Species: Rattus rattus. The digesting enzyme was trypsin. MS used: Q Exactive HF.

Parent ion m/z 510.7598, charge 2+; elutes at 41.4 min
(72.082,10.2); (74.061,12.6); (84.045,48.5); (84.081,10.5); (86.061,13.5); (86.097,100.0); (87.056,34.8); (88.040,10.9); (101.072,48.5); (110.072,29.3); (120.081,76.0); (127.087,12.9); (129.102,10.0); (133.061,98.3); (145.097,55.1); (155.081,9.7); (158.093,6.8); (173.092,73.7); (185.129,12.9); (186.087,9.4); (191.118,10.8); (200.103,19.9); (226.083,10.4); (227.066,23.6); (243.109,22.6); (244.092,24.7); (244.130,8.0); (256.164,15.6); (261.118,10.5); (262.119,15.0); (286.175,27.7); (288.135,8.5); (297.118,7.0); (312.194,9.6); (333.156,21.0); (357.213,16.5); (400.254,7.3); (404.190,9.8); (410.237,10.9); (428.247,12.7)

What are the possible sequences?
TALAAFNAQN, secure

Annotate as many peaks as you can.
74.061 is a(1), 84.045 is imm(Q-NH3), 86.097 is imm(L/I), 87.056 is imm(N), 101.072 is imm(Q), 120.081 is imm(F), 133.061 is y(1), 145.097 is a(2), 155.081 is b(2)-H2O, 158.093 is int(NA-CO), 173.092 is b(2), 185.129 is int(AL), 186.087 is int(NA), 200.103 is int(AQ), 243.109 is y(2)-H2O, 244.092 is y(2)-NH3, 256.164 is int(ALA), 261.118 is y(2), 262.119 is int(FN), 286.175 is b(3), 333.156 is int(AFN), 357.213 is b(4), 400.254 is a(5), 404.190 is int(AAFN), 410.237 is b(5)-H2O, 428.247 is b(5)

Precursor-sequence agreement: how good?
Compared with the calculated m/z (510.7591), the error amounts to +1.4 ppm.

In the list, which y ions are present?
y1 and y2.

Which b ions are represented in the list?
b2, b3, b4 and b5.

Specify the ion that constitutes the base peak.
The annotation at m/z 86.097 is imm(L/I), which stands for the immonium ion of leucine or isoleucine.